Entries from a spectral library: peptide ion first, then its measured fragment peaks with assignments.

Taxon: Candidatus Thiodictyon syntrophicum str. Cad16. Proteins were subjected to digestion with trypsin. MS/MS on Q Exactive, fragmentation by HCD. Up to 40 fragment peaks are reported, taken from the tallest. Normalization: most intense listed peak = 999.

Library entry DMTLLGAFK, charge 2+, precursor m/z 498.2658
120.0809 216 F immonium
123.1174 76
129.1023 113 y1-H2O
130.0862 217 y1-NH3
147.1129 96 y1
153.0659 76
154.1225 99
171.0763 999
171.1491 558
172.1329 117
175.9597 66
187.1441 83 internal TL-CO
192.2444 76
193.6797 72
202.1069 107
205.2408 76
209.3141 70
215.1388 133 internal TL
219.0795 948 a2
226.2327 78
242.1491 80 internal LGA
247.0746 115 b2
281.7348 95
292.2267 88
294.1806 394 y2
296.9424 90
325.2484 139
330.1116 184 b3-H2O
377.0244 88
422.2391 523 y4
453.3446 119
461.6687 100
462.9294 95
464.9112 123
479.3669 117
480.9417 102
482.9202 187
535.3234 548 y5
648.4089 434 y6
749.4548 729 y7
Confidence: 99%

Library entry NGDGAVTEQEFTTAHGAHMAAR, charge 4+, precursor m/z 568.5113
120.0809 439 F immonium
129.0658 216 internal GA
133.0606 176
172.0714 417 b2
173.0556 214 internal GD
175.1189 169 y1
203.1022 233 internal TT
231.0973 295 internal TE
240.0976 342 internal EQ-H2O
244.0927 445 internal DGA
258.1082 226 internal EQ
283.1034 174
311.0987 177
358.1353 158
359.1558 187 internal TEQ
370.1345 169
398.1311 249 b5-NH3
425.7083 514 y8²⁺
448.2337 231 y4
461.2268 226 y9²⁺
504.2354 255
511.7497 272 y10²⁺
562.2747 560 y11²⁺
585.2923 335 y5
614.3505 507
635.8094 665 y12²⁺
656.3276 243 y6
691.3255 194 y13-H2O²⁺
700.3296 260 y13²⁺
700.8336 337 y13²⁺+i
713.3509 999 y7
755.8488 363 y14-NH3²⁺
764.3649 165 y14²⁺
829.3826 166
850.4113 564 y8
879.4041 353 y16²⁺
891.4581 190
921.4464 291 y9
1022.4969 177 y10
1123.5454 162 y11
Confidence: 99%

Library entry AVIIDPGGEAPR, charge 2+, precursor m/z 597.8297
120.0809 60
133.0607 46
136.0755 44
143.1178 125 a2
171.1128 185 b2
175.1188 48 y1
199.1805 100 internal II-CO
226.0818 24 internal GGE-H2O
226.1183 24
227.1755 28 internal II
235.1185 110
239.1747 57
242.1490 40
244.0930 30 internal GGE
284.1963 170 b3
285.3974 27
298.1764 40
316.1870 29
342.2029 35 internal IID
343.1815 24
343.2085 48 y3
357.6373 33
379.5545 26
394.3977 31
417.2170 29
425.2469 29
439.6773 29
517.3093 47
552.1326 28
586.2942 39 y6
645.3676 36
683.3472 999 y7
758.4467 37
780.3541 56
798.3745 172 y8
813.4637 38
911.4583 112 y9
949.4486 41
950.4323 45
953.5397 49
Confidence: 99%